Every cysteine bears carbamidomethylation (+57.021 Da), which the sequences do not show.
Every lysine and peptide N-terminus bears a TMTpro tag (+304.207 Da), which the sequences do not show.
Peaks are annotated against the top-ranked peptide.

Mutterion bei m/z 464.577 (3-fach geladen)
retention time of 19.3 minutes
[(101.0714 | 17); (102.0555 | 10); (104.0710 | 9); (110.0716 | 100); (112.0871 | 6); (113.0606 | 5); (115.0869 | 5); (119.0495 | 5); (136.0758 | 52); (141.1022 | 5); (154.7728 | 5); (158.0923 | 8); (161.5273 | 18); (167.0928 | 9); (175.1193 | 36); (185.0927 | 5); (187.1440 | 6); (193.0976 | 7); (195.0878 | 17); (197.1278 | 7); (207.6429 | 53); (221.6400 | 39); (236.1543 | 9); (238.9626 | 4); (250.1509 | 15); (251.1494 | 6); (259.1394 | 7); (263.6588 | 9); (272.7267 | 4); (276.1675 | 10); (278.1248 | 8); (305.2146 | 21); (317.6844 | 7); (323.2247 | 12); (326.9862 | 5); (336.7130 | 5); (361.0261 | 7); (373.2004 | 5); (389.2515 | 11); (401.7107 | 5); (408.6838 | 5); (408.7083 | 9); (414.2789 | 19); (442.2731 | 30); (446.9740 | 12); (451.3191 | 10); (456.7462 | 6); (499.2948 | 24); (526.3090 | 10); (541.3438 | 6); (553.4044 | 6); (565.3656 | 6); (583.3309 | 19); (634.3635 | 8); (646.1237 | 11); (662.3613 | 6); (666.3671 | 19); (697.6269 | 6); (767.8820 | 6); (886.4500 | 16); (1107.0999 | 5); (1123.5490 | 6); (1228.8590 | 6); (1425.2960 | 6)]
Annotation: y1 (175.1193), y2 (276.1675), y3 (389.2515), y4 (526.3090), y4^2 (263.6588), y5 (583.3309), b1 (442.2731), b1^2 (221.6400), b2 (499.2948), b2^2 (250.1509), b3 (662.3613), y1-17 (158.0923), y2-17 (259.1394), y6-64 (666.3671), y8-64 (886.4500), a1 (414.2789), a3 (634.3635), internal GH-28 (167.0928), internal GH (195.0878), internal HL (251.1494), H immonium (110.0716), R-17 immonium (112.0871), Y immonium (136.0758), cleaved tag (305.2146)
Likeliest peptide: HGYM[+15.9949]GHLTR [99%]
Modifications: oxidation on M4
Elemental formula: C54[13C]7H95N17[15N]2O16S
Calculated monoisotopic mass: 1390.7100 Da
Intensity explained: 60%
Source protein: Serine/threonine-protein phosphatase 6 regulatory subunit 3 (PPP6R3, Q5H9R7)
Observed mass: 1390.709 Da
Order not shown by the fragments: none

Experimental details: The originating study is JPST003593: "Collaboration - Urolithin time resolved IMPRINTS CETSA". Sample organism: Homo sapiens. Recorded for this sample: strain: HEK293; material: cells; fraction: 8. The proteins underwent trypsin digestion. Instrument: Q Exactive (fragmentation by HCD).